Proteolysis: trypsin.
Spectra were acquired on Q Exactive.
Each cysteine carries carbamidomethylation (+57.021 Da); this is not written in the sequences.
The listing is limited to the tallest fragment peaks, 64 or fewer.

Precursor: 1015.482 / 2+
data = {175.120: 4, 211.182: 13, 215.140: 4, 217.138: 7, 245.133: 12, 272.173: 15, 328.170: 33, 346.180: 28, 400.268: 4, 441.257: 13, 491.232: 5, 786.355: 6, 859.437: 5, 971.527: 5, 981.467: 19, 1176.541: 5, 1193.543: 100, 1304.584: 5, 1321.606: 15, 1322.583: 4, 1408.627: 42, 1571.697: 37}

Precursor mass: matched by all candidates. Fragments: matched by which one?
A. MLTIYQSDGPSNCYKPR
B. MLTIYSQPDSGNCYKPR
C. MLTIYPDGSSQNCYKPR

Candidate B. Tally of matched b and y ions: 9 for A, 12 for B and 9 for C.

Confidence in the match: 0.99
Peak identities: y_1 175.120, int(LT) 215.140, a_2 217.138, b_2 245.133, y_2 272.173, b_3-H2O 328.170, b_3 346.180, y_3 400.268, b_4-H2O 441.257, y_8²⁺ 491.232, y_13²⁺ 786.355, y_8 981.467, b_11-NH3 1176.541, b_11 1193.543, y_11-NH3 1304.584, y_11 1321.606, y_12 1408.627, y_13 1571.697